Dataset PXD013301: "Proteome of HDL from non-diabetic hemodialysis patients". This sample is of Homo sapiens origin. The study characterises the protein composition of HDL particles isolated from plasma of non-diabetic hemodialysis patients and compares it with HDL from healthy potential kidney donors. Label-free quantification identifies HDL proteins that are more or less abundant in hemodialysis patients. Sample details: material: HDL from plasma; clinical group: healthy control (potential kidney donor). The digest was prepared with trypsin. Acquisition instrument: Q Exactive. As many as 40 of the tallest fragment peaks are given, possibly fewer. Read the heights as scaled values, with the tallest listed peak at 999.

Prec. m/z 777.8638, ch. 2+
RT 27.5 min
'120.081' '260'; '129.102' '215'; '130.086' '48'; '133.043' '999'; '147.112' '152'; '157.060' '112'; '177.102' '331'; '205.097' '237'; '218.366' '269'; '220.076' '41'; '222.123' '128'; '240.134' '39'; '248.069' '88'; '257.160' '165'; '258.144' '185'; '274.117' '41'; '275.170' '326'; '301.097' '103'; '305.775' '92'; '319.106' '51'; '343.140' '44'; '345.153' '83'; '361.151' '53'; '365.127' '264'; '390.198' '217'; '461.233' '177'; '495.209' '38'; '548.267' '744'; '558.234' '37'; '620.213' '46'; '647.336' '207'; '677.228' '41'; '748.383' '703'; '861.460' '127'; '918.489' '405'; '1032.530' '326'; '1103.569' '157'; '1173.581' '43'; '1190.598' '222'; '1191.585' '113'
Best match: GFC(+57.02)SANGITVSADQK
Certainty: very strong
Calculated monoisotopic mass: 1553.7144 Da
Bonds covered: 13 of 14
Protein match: Serum paraoxonase/lactonase 3 (PON3, Q15166)
Species: Homo sapiens
Stretches of unproven order: G1-F2
Peak assignments: imm F (120.081), y1-H2O (129.102), y1-NH3 (130.086), imm C(cam) (133.043), y1 (147.112), a2 (177.102), b2 (205.097), internal C(+57.02)S-CO (220.076), internal C(+57.02)S (248.069), y2-H2O (257.160), y2-NH3 (258.144), y2 (275.170), internal C(+57.02)SA-H2O (301.097), internal C(+57.02)SA (319.106), b3 (365.127), y3 (390.198), y4 (461.233), y5 (548.267), b6-NH3 (620.213), y6 (647.336), b7-NH3 (677.228), y7 (748.383), y8 (861.460), y9 (918.489), y10 (1032.530), y11 (1103.569), y12-NH3 (1173.581), y12 (1190.598)